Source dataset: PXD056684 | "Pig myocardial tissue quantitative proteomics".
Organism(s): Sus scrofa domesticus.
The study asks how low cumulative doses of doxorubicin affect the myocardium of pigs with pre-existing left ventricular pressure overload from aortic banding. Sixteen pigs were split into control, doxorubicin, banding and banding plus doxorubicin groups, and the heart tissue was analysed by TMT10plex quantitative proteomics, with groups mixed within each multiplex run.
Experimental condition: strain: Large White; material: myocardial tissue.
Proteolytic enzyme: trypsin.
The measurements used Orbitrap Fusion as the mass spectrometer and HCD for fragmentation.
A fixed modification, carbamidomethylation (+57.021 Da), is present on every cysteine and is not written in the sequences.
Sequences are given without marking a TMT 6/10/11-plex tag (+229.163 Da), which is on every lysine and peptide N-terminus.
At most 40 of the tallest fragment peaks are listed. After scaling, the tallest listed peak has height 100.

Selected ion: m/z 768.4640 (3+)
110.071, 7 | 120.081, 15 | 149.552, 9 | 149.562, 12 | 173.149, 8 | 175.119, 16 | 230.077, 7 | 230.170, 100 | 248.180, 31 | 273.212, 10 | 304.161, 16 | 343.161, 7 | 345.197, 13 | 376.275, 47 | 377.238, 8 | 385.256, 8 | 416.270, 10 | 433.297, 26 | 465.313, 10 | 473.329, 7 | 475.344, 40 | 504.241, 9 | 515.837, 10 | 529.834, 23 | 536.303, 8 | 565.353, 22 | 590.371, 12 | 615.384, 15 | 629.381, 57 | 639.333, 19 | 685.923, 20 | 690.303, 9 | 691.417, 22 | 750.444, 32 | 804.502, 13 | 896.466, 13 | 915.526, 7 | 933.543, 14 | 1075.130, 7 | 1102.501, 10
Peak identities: 376.275 is y1 | 475.344 is y2 | 590.371 is y3 | 691.417 is y4 | 804.502 is y5 | 933.543 is y6 | 465.313 is b4(2+) | 529.834 is b5(2+) | 565.353 is b6(2+) | 629.381 is b7(2+) | 685.923 is b8(2+) | 750.444 is b9(2+) | 915.526 is y6-H2O | 230.170 is cleaved tag
Suggested sequence: TKLQEAQLELTDVK [0.99]
Calculated monoisotopic mass: 2302.3716 Da | Intensity explained: 58% | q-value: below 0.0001 | Precursor neutral mass: 2302.370 Da | Order not shown by the fragments: T1-Q4